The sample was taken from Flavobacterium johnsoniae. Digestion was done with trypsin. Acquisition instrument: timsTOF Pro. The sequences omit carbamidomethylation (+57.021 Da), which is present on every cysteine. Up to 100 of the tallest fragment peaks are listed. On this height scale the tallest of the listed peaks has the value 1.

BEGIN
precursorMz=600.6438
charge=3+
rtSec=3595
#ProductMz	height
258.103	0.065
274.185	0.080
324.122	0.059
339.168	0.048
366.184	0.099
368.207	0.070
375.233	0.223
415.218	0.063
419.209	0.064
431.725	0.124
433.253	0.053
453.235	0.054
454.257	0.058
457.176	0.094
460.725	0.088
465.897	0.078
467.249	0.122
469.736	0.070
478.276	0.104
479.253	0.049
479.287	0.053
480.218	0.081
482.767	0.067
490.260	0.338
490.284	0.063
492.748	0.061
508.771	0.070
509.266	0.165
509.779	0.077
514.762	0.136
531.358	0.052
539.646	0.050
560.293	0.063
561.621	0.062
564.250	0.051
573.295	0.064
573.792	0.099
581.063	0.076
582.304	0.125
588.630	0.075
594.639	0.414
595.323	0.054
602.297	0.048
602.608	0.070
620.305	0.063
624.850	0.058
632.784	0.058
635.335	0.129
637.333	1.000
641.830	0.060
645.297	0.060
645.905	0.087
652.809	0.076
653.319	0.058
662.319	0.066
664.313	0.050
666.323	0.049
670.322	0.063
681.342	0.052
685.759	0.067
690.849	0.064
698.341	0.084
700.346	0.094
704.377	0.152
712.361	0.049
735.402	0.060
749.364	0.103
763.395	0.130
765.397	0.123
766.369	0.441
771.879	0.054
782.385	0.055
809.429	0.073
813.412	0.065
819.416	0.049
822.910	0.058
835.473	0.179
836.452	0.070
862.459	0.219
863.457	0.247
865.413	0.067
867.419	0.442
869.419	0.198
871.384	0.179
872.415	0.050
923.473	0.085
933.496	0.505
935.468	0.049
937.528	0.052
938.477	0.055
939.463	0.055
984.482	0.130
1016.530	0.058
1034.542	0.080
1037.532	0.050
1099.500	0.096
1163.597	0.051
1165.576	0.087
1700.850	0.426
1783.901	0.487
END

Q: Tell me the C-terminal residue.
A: That is arginine (R).

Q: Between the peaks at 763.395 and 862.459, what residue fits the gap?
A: Taking the difference yields 99.064, in agreement with valine (V), residue mass 99.068.

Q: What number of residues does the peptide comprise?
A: The peptide is 17 residues long.

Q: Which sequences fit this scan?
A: VGAIHPGMVATEFSEVR
Match confidence: firm, 99%

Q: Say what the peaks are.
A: 274.19 y2+ | 431.73 b9++ | 460.73 y8-H2O++ | 467.25 b10++ | 469.74 y8++ | 478.28 b5+ | 490.26 y4+ | 508.77 b11-H2O++ | 573.30 b12-H2O++ | 582.30 b12++ | 594.64 precursor-H2O+++ | 620.31 y5-NH3+ | 637.33 y5+ | 652.81 y12-H2O++ | 653.32 y12-NH3++ | 763.40 b8+ | 766.37 y6+ | 813.41 b16++ | 862.46 b9+ | 867.42 y7+ | 933.50 b10+ | 1016.53 b11-H2O+ | 1034.54 b11+ | 1037.53 y9+ | 1163.60 b12+ | 1700.85 y16+

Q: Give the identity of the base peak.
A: It is y5+ at m/z 637.333: the last 5 residues (FSEVR), charge 1+.

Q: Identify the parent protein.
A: NADP-dependent 3-hydroxy acid dehydrogenase YdfG (SAMN05444388_109101, A0A1M5S394), residues 176 to 192; it is shared, with other genes numbering 1.

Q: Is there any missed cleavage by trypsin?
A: No site was missed.